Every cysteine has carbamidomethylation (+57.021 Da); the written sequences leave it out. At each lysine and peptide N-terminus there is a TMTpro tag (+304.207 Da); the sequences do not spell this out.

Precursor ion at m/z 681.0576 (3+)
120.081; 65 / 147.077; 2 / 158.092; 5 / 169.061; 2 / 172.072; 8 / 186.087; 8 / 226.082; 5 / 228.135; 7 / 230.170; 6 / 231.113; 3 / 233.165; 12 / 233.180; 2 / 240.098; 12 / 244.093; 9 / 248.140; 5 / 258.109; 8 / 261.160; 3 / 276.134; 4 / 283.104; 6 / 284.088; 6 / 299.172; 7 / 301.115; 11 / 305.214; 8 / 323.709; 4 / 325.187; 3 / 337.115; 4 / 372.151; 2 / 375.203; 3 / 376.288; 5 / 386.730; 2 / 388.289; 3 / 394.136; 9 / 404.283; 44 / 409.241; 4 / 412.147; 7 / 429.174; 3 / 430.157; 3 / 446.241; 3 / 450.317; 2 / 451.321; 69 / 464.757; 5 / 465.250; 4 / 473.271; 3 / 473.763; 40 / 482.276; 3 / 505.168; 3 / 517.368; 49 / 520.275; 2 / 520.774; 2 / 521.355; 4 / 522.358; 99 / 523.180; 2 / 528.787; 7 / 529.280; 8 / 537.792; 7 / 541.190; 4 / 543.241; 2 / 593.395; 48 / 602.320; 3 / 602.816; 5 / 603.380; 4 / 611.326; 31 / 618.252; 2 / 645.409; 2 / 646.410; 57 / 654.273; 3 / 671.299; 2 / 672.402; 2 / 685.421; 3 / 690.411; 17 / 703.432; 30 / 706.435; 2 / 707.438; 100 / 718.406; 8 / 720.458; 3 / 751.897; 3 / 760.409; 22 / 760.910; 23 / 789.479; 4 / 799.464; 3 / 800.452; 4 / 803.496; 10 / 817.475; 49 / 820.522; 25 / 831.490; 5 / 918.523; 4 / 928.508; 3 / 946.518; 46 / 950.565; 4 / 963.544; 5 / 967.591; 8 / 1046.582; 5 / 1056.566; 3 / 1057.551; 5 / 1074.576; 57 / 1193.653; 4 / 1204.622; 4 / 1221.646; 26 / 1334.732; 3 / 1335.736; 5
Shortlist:
1. VLEGNEQFINAAK [99%]
Modified residues: only the fixed ones
Intensity explained: 78%
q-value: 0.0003
Protein: Trypsin (P00761)
Species: Sus scrofa
Termini: one end was not made by the enzyme
Matched peaks:
120.081,imm F
158.092,internal NA-CO
172.072,internal GN
186.087,internal NA
226.082,internal NE-H2O
228.135,internal IN
233.165,internal FI-CO
240.098,internal EQ-H2O
244.093,internal NE
248.140,internal QF-CO
258.109,internal EQ
261.160,internal FI
276.134,internal QF
283.104,internal EGN-H2O
299.172,internal INA
301.115,internal EGN
305.214,tag ion
372.151,internal NEQ
375.203,internal FIN
376.288,a1
404.283,b1
429.174,internal GNEQ
430.157,internal EGNE
446.241,internal FINA
451.321,y1
517.368,b2
522.358,y2
593.395,y3
646.410,b3
685.421,b4-H2O
690.411,y4-NH3
703.432,b4
707.438,y4
789.479,a5
799.464,b5-H2O
800.452,b5-NH3
803.496,y5-NH3
817.475,b5
820.522,y5
918.523,a6
928.508,b6-H2O
946.518,b6
950.565,y6-NH3
967.591,y6
1046.582,a7
1056.566,b7-H2O
1057.551,b7-NH3
1074.576,b7
1193.653,a8
1204.622,b8-NH3
1221.646,b8
1334.732,b9
1335.736,b9 13C

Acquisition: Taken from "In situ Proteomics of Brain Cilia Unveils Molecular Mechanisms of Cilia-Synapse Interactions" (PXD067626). The biological source of the sample is Mus musculus. Conditions of this sample: extract: streptavidin-enriched biotinylated proteins; fraction: fraction 6. Enzymatic digestion was performed using trypsin. Tandem mass spectra were obtained by HCD.